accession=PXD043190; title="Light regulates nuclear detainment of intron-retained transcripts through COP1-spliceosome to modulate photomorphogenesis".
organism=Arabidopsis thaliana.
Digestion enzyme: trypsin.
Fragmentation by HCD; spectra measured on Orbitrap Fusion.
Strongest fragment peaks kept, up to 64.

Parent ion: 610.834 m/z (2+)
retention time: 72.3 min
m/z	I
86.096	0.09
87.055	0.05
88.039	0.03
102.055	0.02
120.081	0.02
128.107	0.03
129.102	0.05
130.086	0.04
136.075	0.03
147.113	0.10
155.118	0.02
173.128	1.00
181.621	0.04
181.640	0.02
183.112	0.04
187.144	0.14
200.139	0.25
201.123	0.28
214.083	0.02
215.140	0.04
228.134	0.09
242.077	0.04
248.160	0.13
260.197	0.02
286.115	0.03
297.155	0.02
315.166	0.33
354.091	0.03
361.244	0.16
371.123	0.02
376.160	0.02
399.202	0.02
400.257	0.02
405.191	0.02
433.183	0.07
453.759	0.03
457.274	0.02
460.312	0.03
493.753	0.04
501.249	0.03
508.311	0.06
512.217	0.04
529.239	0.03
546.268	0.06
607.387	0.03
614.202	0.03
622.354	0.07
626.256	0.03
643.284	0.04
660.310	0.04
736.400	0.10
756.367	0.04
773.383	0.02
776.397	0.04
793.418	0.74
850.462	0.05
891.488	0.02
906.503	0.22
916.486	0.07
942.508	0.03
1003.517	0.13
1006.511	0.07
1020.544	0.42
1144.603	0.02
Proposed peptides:
  SINLGNNFITK (confidence 0.99)
Chemical formula: C54H89N15O17; Share of listed intensity explained: 81%; Backbone bonds with an ion: 9 of 10; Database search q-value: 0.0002; Precursor neutral mass: 1219.653 Da; Termini: one end was not made by the enzyme; Residues the ladder does not order: S1-I2
Peaks accounted for:
immonium L/I: 86.096
immonium N: 87.055
immonium F: 120.081
y1-H2O: 129.102
y1-NH3: 130.086
y1: 147.113
a2: 173.128
b2-H2O: 183.112
int(IT-CO): 187.144
int(IN-CO): 200.139
b2: 201.123
int(IT): 215.140
int(IN): 228.134
y2: 248.160
int(GNN): 286.115
b3-H2O: 297.155
b3: 315.166
y3: 361.244
int(NNF): 376.160
int(GNNF): 433.183
y8++: 453.759
y4: 508.311
y5: 622.354
y6: 736.400
y7-NH3: 776.397
y7: 793.418
y8: 906.503
y9-NH3: 1003.517
y9: 1020.544